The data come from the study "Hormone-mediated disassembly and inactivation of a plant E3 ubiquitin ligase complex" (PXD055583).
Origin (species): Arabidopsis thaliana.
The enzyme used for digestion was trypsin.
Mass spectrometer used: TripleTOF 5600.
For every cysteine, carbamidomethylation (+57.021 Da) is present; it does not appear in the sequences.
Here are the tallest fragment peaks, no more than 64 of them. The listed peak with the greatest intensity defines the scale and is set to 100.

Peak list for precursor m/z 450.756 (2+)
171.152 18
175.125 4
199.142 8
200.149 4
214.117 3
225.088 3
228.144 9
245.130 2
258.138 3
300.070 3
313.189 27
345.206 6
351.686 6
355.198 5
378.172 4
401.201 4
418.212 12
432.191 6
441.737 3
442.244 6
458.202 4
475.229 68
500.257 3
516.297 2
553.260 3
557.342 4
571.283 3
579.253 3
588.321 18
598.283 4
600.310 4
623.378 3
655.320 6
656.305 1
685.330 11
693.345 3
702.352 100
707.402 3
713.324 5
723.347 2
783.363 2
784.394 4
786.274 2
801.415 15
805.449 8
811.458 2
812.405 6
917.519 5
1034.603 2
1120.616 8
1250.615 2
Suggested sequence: VVNLGGGER
Match confidence: very high, 99%
Formula: C37H65N13O13
Monoisotopic mass: 899.4825 Da
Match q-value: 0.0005
Precursor neutral mass: 899.497 Da
Annotated peaks: y(4) 418.212; y(5) 475.229; y(6) 588.321; y(7) 702.352; y(7)++ 351.686; y(8) 801.415; b(2) 199.142; b(3) 313.189; y(5)-NH3 458.202; y(6)-NH3 571.283; y(7)-NH3 685.330; y(8)-NH3 784.394; a(2) 171.152; precursor-H2O++ 441.737; precursor-NH3++ 442.244